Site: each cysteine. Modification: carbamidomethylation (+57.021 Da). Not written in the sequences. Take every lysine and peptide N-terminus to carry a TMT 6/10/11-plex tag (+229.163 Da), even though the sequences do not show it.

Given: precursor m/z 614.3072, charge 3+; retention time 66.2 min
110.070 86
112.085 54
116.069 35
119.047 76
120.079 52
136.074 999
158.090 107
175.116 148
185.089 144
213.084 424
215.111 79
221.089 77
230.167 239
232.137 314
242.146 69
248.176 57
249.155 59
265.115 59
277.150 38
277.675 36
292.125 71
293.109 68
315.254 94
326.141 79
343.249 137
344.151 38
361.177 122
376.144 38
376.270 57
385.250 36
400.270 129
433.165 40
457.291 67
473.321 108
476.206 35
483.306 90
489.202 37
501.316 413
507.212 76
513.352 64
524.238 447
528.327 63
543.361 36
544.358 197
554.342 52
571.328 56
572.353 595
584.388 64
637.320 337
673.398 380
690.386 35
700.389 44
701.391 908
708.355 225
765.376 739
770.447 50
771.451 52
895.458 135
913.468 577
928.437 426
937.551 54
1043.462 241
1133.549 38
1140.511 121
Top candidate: IGTAEPDYGALYEGR 0.99
PTMs: only the fixed ones
Molecular formula: C79[13C]4H126N19[15N]O27
Bonds covered: 14 of 14
Protein's organism: Mus musculus
Residues the ladder does not order: none
Interpreted peaks: 175.116 [y1 +R]; 232.137 [y2 +G]; 361.177 [y3 +E]; 524.238 [y4 +Y]; 637.320 [y5 +L]; 708.355 [y6 +A]; 765.376 [y7 +G]; 928.437 [y8 +Y]; 1043.462 [y9 +D]; 1140.511 [y10 +P]; 343.249 [b1 +I]; 400.270 [b2 +G]; 501.316 [b3 +T]; 572.353 [b4 +A]; 701.391 [b5 +E]; 913.468 [b7 +PD]; 1133.549 [b9 +YG]; 158.090 [y1-NH3]; 215.111 [y2-NH3]; 344.151 [y3-NH3]; 507.212 [y4-NH3]; 483.306 [b3-H2O]; 554.342 [b4-H2O]; 895.458 [b7-H2O]; 315.254 [a1]; 473.321 [a3]; 544.358 [a4]; 673.398 [a5]; 185.089 [internal PD-CO]; 213.084 [internal PD]; 221.089 [internal YG]; 242.146 [internal GAL]; 249.155 [internal LY-CO]; 265.115 [internal YE-CO]; 277.150 [internal LY]; 292.125 [internal YGA]; 293.109 [internal YE]; 376.144 [internal PDY]; 433.165 [internal PDYG]; 112.085 [imm R-NH3]; 136.074 [imm Y]; 230.167 [tag ion]

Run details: The sample comes from Mus musculus. The sample: run type: fraction series; material: striatum; mixed conditions: vehicle + L-dopa and sitagliptin + L-dopa; fraction: fraction 09. Digestion of the proteins employed trypsin. Instrument: Orbitrap Exploris 240; fragmentation: HCD.